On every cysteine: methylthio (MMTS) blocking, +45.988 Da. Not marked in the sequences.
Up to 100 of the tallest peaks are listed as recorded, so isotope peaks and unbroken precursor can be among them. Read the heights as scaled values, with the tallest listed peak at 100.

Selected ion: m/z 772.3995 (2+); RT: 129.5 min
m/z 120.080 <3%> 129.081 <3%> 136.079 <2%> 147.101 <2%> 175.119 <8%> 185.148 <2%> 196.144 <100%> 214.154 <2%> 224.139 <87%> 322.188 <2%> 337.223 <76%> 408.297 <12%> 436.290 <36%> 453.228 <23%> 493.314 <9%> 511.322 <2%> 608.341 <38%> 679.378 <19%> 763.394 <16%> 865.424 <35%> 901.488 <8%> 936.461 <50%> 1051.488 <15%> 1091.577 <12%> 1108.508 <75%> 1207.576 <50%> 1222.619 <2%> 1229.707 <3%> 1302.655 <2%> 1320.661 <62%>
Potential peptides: unassigned

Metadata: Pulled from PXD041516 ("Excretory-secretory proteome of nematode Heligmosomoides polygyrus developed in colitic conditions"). The origin of the sample is Heligmosomoides polygyrus bakeri. Sample details: material: excretory-secretory products; time: L4 stage (6 days post infection). Protein cleavage by trypsin. The instrument used was LTQ Orbitrap Elite.